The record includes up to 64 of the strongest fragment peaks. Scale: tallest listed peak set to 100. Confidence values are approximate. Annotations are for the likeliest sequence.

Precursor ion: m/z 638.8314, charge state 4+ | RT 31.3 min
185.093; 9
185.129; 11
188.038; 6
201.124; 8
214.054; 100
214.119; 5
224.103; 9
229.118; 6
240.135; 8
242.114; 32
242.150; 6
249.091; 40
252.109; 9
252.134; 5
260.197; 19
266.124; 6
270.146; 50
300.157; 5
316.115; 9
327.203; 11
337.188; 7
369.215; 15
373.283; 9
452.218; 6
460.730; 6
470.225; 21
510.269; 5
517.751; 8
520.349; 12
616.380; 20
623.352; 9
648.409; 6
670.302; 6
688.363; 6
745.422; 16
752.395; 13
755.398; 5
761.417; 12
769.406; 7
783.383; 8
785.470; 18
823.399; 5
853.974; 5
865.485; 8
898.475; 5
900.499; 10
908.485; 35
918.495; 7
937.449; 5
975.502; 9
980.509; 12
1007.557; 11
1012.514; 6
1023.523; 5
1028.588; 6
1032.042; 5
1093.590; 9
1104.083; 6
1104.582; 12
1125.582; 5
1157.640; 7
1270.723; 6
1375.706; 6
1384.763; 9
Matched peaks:
m/z 249.091: b2
m/z 242.114: int(PGS)
m/z 470.225: int(PGSLD)
m/z 260.197: y2
m/z 785.470: y6
m/z 752.395: y12-H2O(2+)
m/z 520.349: y4
m/z 1104.582: y19(2+) iso1
m/z 761.417: y12(2+)
m/z 900.499: y7
m/z 185.093: b2-CH4SO
m/z 373.283: y3
m/z 224.103: int(PGS-H2O)
m/z 316.115: int(DEA)
m/z 975.502: y16(2+)
m/z 1384.763: y11
m/z 1157.640: y9
m/z 648.409: y5
m/z 1104.083: y19(2+)
m/z 1028.588: y8
m/z 1270.723: y10
m/z 688.363: y17(3+)
m/z 1032.042: y17(2+)
m/z 1023.523: y17-NH3(2+)
Best hit: TM[Oxidation]PGSLDEALHNLEKDHQFLLK
Confidence: 0.90
Modifications: oxidation on M2
Molecular formula: C112H178N30O36S
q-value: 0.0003
Protein match: Glutamine synthetase (glnA, A0A0K2G9R8)
Protein positions: 409-430
Protein's organism: Nitrospira moscoviensis
Likely also present: LALDLEIATYR [z=2] - b2 185.129, y4 510.269, y5 623.352, y7 865.485, y8 980.509, y9 1093.590

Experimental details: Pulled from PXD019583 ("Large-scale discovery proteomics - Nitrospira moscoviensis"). Taxonomy: Nitrospira moscoviensis. Sample details: strain: M-1; genome: NZ_CP011801.1; material: cells; medium: NOB mineral salts medium with nitrite; setting: membrane bioreactor, steady state; extract: membrane protein fraction (DDM solubilised). Proteins were proteolysed with trypsin. Tandem mass spectra were obtained on Q Exactive.